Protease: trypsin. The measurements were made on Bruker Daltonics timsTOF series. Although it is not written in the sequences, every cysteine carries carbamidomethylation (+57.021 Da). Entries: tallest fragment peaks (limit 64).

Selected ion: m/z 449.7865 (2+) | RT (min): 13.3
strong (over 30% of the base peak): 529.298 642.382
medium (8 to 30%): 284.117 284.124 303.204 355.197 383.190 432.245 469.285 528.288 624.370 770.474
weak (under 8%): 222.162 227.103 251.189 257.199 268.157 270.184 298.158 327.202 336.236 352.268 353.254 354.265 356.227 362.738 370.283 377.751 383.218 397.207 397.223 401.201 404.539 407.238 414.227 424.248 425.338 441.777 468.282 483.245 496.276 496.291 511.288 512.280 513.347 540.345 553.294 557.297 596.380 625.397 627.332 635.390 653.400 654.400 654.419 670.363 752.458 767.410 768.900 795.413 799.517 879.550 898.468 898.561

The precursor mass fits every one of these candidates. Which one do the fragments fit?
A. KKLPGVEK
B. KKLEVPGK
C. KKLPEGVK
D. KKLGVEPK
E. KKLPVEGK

C. Counting the matched b and y ions gives 7 for A, 6 for B, 11 for C, 6 for D and 7 for E.

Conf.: 0.99
Peak assignments:
| m/z | ion |
|---|---|
| 227.103 | PE internal |
| 257.199 | b(2) |
| 284.124 | PEG internal |
| 303.204 | y(3) |
| 327.202 | b(6)²⁺ |
| 352.268 | b(3)-H2O |
| 353.254 | b(3)-NH3 |
| 370.283 | b(3) |
| 383.190 | PEGV internal |
| 397.207 | LPEG internal |
| 414.227 | y(4)-H2O |
| 432.245 | y(4) |
| 468.282 | KLPE internal |
| 511.288 | y(5)-H2O |
| 512.280 | y(5)-NH3 |
| 529.298 | y(5) |
| 596.380 | b(5) |
| 624.370 | y(6)-H2O |
| 635.390 | b(6)-H2O |
| 642.382 | y(6) |
| 653.400 | b(6) |
| 752.458 | b(7) |
| 770.474 | y(7) |